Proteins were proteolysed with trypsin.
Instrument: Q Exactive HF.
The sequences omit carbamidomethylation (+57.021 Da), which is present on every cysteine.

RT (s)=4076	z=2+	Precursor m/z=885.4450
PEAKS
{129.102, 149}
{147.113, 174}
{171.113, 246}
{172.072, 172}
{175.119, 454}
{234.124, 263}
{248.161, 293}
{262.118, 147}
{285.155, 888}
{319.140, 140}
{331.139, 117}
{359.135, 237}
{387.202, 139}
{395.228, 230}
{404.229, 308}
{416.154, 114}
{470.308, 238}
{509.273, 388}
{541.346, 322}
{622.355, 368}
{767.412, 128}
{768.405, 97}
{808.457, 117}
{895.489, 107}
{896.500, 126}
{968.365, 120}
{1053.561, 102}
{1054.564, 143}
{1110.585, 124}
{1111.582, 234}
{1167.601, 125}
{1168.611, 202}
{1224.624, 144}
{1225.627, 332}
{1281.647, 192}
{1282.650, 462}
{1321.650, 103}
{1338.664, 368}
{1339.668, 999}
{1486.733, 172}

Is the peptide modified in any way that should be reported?
The answer is no.

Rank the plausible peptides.
IGNFGGGGGGTSSVLNFTK
How sure: high
Next best: -

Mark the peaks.
ion	m/z
y1	147.113
y2	248.161
y3	395.228
y4	509.273
y5	622.355
y7	808.457
y8	895.489
y10	1053.561
y11	1110.585
y12	1167.601
y13	1224.624
y14	1281.647
y15	1338.664
b2	171.113
b3	285.155
y1-H2O	129.102
y15-NH3	1321.650
int GN	172.072
int NF-CO	234.124
int NF	262.118
int GNF	319.140

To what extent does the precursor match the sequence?
By calculation the m/z is 885.4445, which means an error of +0.6 ppm.